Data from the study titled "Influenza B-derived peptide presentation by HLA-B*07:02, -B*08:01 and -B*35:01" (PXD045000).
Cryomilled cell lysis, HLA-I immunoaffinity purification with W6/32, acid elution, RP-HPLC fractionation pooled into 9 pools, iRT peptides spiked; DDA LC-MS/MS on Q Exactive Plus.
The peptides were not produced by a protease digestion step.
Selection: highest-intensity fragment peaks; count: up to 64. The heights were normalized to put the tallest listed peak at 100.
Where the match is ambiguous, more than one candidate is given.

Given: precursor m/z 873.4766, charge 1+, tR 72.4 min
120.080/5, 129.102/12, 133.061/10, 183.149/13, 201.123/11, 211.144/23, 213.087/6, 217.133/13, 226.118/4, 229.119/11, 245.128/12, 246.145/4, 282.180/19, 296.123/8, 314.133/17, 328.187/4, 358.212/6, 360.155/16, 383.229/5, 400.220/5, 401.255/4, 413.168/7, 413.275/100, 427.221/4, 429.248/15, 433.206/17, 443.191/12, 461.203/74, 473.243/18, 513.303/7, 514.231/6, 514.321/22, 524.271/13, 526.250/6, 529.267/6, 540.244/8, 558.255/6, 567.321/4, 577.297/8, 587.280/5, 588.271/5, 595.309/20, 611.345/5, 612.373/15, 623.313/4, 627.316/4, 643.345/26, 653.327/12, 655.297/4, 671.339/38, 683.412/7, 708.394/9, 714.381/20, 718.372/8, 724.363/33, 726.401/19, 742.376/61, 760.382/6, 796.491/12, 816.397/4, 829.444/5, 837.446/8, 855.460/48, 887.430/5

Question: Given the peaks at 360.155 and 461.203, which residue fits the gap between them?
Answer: Peak-to-peak difference 101.048; matches threonine (T), residue mass 101.048.

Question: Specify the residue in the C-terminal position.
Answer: L/I, leucine or isoleucine.

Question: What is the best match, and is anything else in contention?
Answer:
#1 FPDTPLAL (confidence 99%)

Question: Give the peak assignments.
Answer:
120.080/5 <imm(F)>, 129.102/12 <?>, 133.061/10 <?>, 183.149/13 <internal-PL-CO>, 201.123/11 <?>, 211.144/23 <internal-PL>, 213.087/6 <internal-PD>, 217.133/13 <a(2)>, 226.118/4 <?>, 229.119/11 <?>, 245.128/12 <b(2)>, 246.145/4 <?>, 282.180/19 <internal-PLA>, 296.123/8 <internal-PDT-H2O>, 314.133/17 <internal-PDT>, 328.187/4 <?>, 358.212/6 <?>, 360.155/16 <b(3)>, 383.229/5 <internal-TPLA>, 400.220/5 <?>, 401.255/4 <?>, 413.168/7 <?>, 413.275/100 <y(4)>, 427.221/4 <internal-DTPL>, 429.248/15 <?>, 433.206/17 <a(4)>, 443.191/12 <b(4)-H2O>, 461.203/74 <b(4)>, 473.243/18 <?>, 513.303/7 <?>, 514.231/6 <?>, 514.321/22 <y(5)>, 524.271/13 <internal-PDTPL>, 526.250/6 <?>, 529.267/6 <?>, 540.244/8 <b(5)-H2O>, 558.255/6 <b(5)>, 567.321/4 <?>, 577.297/8 <?>, 587.280/5 <?>, 588.271/5 <?>, 595.309/20 <internal-PDTPLA>, 611.345/5 <y(6)-H2O>, 612.373/15 <?>, 623.313/4 <?>, 627.316/4 <?>, 643.345/26 <a(6)>, 653.327/12 <b(6)-H2O>, 655.297/4 <?>, 671.339/38 <b(6)>, 683.412/7 <?>, 708.394/9 <y(7)-H2O>, 714.381/20 <a(7)>, 718.372/8 <?>, 724.363/33 <b(7)-H2O>, 726.401/19 <y(7)>, 742.376/61 <b(7)>, 760.382/6 <?>, 796.491/12 <?>, 816.397/4 <?>, 829.444/5 <?>, 837.446/8 <?>, 855.460/48 <precursor-H2O>, 887.430/5 <?>

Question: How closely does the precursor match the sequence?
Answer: The calculated m/z comes out at 873.4716, for an error of +5.7 ppm.